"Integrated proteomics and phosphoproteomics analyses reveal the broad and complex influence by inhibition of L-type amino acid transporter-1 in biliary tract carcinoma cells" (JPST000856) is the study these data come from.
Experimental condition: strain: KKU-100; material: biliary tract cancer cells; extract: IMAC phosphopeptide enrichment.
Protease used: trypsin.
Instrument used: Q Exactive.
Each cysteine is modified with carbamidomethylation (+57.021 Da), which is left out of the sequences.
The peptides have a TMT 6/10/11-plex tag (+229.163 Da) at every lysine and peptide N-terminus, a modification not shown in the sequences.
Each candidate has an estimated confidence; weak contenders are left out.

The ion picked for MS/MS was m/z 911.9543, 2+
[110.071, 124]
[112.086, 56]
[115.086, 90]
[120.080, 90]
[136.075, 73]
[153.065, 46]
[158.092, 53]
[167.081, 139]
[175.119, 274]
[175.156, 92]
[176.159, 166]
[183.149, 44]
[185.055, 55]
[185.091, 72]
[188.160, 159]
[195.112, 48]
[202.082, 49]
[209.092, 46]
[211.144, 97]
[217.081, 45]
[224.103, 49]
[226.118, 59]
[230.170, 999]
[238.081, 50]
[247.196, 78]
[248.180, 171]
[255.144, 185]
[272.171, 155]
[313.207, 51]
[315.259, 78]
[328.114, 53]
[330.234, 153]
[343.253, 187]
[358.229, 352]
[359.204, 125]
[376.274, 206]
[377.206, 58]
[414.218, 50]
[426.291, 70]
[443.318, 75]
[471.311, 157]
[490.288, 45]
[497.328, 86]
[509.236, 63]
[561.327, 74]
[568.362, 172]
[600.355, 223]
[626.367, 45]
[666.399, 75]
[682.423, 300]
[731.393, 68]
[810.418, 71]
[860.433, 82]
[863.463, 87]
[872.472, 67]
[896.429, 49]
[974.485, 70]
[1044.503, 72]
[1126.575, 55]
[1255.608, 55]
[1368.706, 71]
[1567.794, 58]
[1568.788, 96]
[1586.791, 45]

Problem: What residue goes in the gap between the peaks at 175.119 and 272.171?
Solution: Gap of 97.052 observed, consistent with residue mass 97.053 for proline (P).

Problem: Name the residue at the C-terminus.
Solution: R (arginine).

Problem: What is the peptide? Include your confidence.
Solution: QLEMENS[+79.9663]PLLSPR
Chance of being right: 99%

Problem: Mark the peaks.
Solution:
112.086  Imm-R-NH3
158.092  y1-NH3+
175.119  y1+
230.170  cleaved tag
255.144  y2-NH3+
272.171  y2+
330.234  a1+
358.229  b1+
359.204  y3+
443.318  a2+
471.311  b2+
600.355  b3+
682.423  y6+
731.393  b4+
860.433  b5+
974.485  b6+

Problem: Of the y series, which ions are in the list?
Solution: y1, y2, y3 and y6.

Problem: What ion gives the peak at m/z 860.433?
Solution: m/z 860.433 is assigned as b5+, that is, the first 5 residues (QLEME), charge 1+.